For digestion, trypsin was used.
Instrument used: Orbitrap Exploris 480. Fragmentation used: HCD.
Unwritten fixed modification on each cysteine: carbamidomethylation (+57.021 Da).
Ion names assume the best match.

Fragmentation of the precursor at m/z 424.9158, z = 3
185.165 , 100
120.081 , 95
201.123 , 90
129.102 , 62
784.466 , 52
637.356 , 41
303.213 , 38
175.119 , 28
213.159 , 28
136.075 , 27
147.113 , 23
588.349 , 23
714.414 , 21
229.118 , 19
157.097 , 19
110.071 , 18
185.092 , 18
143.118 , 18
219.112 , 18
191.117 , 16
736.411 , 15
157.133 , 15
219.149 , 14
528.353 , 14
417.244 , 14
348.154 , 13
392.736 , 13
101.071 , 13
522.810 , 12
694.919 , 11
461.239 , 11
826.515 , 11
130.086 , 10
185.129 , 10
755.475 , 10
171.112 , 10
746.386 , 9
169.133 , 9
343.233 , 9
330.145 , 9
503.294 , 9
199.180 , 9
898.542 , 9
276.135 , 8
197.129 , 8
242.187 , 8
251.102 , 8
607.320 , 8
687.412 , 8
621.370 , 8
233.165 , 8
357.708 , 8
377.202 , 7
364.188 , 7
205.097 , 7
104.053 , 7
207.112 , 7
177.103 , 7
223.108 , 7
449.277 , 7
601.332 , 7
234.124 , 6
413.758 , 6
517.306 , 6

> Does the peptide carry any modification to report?
Nope.

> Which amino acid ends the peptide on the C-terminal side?
That is lysine (K).

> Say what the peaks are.
- 147.11: y1 +K
- 343.23: y3 +PV
- 528.35: y5 +GK
- 755.48: y7 +NI
- 826.52: y8 +A
- 413.76: y8^2
- 449.28: y9^2 +A
- 522.81: y10^2 +F
- 229.12: b2 +DL
- 129.10: y1-H2O
- 130.09: y1-NH3
- 201.12: a2
- 120.08: F immonium

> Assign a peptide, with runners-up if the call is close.
DLFAANIGKPVK
Chance of being right: 99%
Also possible: none close

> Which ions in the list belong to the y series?
y1, y3, y5, y7, y8, y9 and y10.